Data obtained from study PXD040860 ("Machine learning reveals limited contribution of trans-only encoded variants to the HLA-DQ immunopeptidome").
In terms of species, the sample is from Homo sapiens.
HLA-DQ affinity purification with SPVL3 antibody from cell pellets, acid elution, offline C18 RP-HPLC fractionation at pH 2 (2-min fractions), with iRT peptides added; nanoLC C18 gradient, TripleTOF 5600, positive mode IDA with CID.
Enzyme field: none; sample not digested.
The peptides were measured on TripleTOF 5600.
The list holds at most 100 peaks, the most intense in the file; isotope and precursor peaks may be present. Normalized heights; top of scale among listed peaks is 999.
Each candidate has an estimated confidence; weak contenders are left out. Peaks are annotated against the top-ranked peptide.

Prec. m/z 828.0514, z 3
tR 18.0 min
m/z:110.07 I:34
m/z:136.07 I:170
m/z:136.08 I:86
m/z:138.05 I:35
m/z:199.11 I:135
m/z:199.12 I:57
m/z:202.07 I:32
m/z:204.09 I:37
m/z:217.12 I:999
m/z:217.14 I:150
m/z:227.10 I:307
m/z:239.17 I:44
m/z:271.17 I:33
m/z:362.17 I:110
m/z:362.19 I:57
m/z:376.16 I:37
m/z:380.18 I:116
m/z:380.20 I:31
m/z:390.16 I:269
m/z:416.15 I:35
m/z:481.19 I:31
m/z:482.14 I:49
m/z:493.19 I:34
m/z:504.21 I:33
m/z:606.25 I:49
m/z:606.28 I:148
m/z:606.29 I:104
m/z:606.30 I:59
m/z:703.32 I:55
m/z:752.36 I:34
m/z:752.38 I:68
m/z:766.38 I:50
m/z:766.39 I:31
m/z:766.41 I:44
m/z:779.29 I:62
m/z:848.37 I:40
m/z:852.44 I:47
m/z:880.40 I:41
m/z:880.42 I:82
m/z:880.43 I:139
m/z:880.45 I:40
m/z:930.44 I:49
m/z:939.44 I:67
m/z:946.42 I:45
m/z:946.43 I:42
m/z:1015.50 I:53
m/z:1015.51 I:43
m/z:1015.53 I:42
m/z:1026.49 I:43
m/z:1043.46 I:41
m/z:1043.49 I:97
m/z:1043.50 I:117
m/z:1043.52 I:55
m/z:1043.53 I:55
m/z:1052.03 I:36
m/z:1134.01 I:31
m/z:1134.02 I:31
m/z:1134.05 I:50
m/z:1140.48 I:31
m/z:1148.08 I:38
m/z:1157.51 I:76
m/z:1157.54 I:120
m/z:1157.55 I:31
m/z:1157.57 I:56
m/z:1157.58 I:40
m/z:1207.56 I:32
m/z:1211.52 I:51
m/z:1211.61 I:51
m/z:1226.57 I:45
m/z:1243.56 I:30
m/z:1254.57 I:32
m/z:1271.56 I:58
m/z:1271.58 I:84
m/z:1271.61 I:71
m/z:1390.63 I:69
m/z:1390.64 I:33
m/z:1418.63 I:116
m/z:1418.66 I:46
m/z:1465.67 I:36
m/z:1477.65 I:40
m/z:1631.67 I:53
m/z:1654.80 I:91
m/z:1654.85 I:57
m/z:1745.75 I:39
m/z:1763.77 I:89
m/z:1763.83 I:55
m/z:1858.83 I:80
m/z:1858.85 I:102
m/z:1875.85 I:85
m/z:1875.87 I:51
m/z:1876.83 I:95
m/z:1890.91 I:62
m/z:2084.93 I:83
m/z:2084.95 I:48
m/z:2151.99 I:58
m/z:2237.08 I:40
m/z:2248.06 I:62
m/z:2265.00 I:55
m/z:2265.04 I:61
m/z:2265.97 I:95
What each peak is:
217.12	y2 +PT
380.18	y3 +Y
606.28	y5 +PE
752.36	b7
880.43	b8 +Q
1043.49	b9 +Y
1157.54	b10 +N
1271.58	b11 +N
1418.63	b12 +F
1763.77	b16
2265.97	b20
199.11	y2-H2O
362.17	y3-H2O
1140.48	b10-NH3
1254.57	b11-NH3
1745.75	b16-H2O
1858.85	b17-H2O
2084.95	b19-H2O
1043.46	b19-NH3++
1390.64	a12
376.16	int NNF
390.16	int PEY
136.07	Imm-Y
Assignment: NPPSREAQYNNFSGNSLPEYPT - 0.90
Chemical formula: C108H156N30O38; Theoretical neutral mass: 2481.1197 Da; Mass error: +5.1 ppm; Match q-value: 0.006; From protein: Secretory carrier-associated membrane protein 4 (SCAMP4, Q969E2); Species: Homo sapiens; Precursor neutral mass: 2481.132 Da